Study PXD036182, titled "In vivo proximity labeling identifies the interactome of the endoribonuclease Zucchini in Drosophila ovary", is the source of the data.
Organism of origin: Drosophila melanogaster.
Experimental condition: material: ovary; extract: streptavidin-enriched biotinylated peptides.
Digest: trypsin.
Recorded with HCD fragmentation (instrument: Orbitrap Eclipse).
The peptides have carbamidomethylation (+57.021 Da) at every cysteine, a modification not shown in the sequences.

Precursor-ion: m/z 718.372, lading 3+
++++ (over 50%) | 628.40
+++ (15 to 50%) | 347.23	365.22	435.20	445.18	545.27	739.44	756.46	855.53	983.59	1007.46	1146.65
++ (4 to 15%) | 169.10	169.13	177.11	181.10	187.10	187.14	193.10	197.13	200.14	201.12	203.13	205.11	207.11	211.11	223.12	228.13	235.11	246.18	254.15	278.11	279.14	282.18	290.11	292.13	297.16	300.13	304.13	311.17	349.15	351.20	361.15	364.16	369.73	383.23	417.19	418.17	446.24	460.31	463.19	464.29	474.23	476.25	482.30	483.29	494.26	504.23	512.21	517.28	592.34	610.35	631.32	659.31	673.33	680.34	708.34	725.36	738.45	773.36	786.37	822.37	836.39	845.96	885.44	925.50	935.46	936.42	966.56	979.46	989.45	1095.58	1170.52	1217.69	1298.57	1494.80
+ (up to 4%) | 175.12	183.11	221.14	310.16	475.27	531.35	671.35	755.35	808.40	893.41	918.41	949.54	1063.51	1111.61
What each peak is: y6 (628.40), y8 (855.53), y7-NH3 (739.44), b12 (1007.46), y7 (756.46), internal-PVGGYA (545.27), y9 (983.59), a6 (435.20), y3 (347.23), y10 (1146.65), b6-H2O (445.18), y7-H2O (738.45), y9-NH3 (966.56), internal-PV-CO (169.13), b6 (463.19), y14 (1494.80), internal-PALT (383.23), internal-YQ (292.13), b8 (659.31), b12-H2O (989.45), b11 (936.42), internal-QV (228.13), internal-PVGGY (474.23), internal-AP (169.10), b3 (278.11), internal-PAL (282.18), b13 (1170.52), b14 (1298.57), b10 (773.36), y11 (1217.69), y4 (460.31), internal-YGGA (349.15), internal-YA-CO (207.11), internal-PV (197.13), y7-H2O(2+) (369.73), y9-H2O(2+) (483.29), internal-PALTV (482.30), y16(2+) (845.96), internal-QPA (297.16), internal-PVGG (311.17), internal-YA (235.11), internal-PVG (254.15), y2 (246.18), internal-TV (201.12), a8 (631.32), a12 (979.46), internal-QV-CO (200.14), y5 (531.35), b11-H2O (918.41), b10-H2O (755.35), internal-TV-H2O (183.11)
Possible peptides:
1) GGYGGAPVGGYAYQVQPALTVK - 99%
Calculated monoisotopic mass: 2152.0953 Da
Cleavages seen: 14 of 21
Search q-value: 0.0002